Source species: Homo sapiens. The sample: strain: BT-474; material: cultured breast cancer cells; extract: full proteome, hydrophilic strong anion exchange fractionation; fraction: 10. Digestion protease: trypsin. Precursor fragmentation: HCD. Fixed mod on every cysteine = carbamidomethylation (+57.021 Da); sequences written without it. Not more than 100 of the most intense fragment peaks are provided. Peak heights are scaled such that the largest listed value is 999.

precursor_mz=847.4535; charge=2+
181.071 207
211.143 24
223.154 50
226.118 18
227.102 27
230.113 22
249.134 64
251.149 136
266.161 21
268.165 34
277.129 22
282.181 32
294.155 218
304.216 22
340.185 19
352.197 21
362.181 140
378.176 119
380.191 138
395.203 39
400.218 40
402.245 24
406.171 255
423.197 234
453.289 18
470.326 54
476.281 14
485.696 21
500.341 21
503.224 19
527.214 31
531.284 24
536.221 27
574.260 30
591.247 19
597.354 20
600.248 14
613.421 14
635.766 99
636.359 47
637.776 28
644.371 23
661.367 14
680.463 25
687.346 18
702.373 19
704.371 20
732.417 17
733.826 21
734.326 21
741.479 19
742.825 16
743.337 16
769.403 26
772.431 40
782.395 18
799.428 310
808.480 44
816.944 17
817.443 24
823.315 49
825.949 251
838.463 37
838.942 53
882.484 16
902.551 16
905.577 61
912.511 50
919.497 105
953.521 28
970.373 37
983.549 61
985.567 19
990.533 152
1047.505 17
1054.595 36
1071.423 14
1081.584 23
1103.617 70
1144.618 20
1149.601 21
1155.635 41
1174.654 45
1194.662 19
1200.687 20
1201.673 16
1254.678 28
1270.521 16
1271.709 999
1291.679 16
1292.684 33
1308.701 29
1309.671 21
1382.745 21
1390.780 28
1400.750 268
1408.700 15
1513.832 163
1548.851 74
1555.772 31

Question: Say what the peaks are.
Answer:
y11	1271.709
y12	1400.750
b3	423.197
b2	294.155
b1	181.071
y13	1513.832
y8	990.533
y7	919.497
y9	1103.617
p-NH3++	838.942
y11++	636.359
y10	1174.654
y6	772.431
a3	395.203
PAL internal	282.181
y11-NH3	1254.678
EP internal	227.102
y4	531.284
y3	402.245
y5	644.371
a2	266.161
y12-H2O	1382.745
b6	704.371
LEP internal	340.185

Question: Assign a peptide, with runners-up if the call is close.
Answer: (+43.01)-HLEPALAFQLELNR (99%)

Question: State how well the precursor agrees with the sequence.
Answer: A theoretical m/z of 847.4547 puts the error at -1.4 ppm.

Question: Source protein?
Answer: Acetyl-CoA carboxylase 1 (ACACA, Q13085), residues 1372 to 1385 (shared; other genes: 1).

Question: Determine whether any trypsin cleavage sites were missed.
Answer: Missed sites: 0.